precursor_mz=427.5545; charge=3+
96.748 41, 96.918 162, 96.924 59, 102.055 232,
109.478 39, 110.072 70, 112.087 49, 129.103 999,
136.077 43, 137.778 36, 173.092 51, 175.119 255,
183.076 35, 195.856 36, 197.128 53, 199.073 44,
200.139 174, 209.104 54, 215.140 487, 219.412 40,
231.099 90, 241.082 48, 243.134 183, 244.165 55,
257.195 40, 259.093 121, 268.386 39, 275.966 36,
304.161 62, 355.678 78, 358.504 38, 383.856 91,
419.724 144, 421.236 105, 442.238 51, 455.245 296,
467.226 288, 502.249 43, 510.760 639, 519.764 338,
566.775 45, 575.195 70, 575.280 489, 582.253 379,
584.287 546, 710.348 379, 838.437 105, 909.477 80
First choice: LEEAKKDYER
Estimated probability: 99%
Alternatives: nothing close
Modified residues: none; Chemical formula: C55H89N15O20; Precursor error: +0.7 ppm; Intensity explained: 71%; Bonds covered: 9 of 9; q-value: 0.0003; Species: Homo sapiens
Fragment annotation: {"imm E": 102.055, "imm R-NH3": 112.087, "imm Y": 136.077, "y1+": 175.119, "int(AK)": 200.139, "a2+": 215.140, "int(EE-CO)": 231.099, "int(EE-H2O)": 241.082, "b2+": 243.134, "int(KK)": 257.195, "int(EE)": 259.093, "y2+": 304.161, "y5++": 355.678, "y6++": 419.724, "y7++": 455.245, "y3+": 467.226, "y8-H2O++": 510.760, "y8++": 519.764, "y9-H2O++": 575.280, "y4+": 582.253, "y9++": 584.287, "y5+": 710.348, "y6+": 838.437, "y7+": 909.477}

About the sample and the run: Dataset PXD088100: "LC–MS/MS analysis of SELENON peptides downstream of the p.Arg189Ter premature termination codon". This sample is of Homo sapiens origin. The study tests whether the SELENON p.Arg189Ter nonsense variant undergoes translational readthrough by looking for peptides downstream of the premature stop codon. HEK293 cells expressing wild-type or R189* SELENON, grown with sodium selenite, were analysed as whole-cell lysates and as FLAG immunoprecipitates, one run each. Whole-cell lysates or FLAG immunoprecipitates were gel-separated, reduced, alkylated and digested in-gel with trypsin. Analysis used EASY-nLC 1000 nano-LC-MS/MS on a Q Exactive Plus. The proteins underwent trypsin digestion. The fragments were produced by HCD.